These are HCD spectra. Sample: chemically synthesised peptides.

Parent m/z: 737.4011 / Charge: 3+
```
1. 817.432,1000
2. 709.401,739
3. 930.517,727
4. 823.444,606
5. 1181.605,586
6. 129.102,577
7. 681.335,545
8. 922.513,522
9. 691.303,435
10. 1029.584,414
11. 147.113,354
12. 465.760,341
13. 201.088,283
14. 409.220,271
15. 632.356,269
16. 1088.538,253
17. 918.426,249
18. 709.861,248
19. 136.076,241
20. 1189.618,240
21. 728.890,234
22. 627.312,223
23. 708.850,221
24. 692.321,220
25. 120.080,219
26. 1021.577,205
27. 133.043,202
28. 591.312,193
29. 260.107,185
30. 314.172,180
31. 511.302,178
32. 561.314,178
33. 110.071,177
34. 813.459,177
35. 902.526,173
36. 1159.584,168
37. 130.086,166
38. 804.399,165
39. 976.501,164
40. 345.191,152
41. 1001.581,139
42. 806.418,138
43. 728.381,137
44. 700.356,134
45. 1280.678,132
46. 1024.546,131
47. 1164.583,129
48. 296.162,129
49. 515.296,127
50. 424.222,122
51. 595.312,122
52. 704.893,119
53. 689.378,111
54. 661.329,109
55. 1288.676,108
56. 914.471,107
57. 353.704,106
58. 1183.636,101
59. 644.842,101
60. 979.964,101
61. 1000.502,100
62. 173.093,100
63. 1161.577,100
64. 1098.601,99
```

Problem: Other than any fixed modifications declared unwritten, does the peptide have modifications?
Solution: Yes, as follows: carbamidomethylation on C11.

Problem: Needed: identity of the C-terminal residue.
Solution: Lysine, K.

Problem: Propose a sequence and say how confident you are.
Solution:
#1 RVFSAAGQLVC(+57.02)VVNPTHNLK | 99%

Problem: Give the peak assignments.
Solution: 110.07 is H immonium; 120.08 is b2-17(2+); 129.10 is y1-18; 130.09 is y1-17; 133.04 is C(cam) immonium; 147.11 is y1; 260.11 is int. VC(+57.02); 345.19 is b7(2+); 409.22 is b8(2+); 465.76 is b9(2+); 511.30 is y4; 515.30 is b10(2+); 561.31 is b5; 591.31 is y10(2+); 595.31 is b11(2+); 632.36 is b6; 644.84 is b12(2+); 689.38 is b7; 709.40 is y6; 806.42 is y7-17; 817.43 is b8; 823.44 is y7; 902.53 is a9; 922.51 is y8; 930.52 is b9; 1021.58 is y9; 1029.58 is b10; 1164.58 is y10-17; 1181.61 is y10; 1189.62 is b11; 1280.68 is y11; 1288.68 is b12

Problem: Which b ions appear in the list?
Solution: b5, b6, b7, b8, b9, b10, b11 and b12.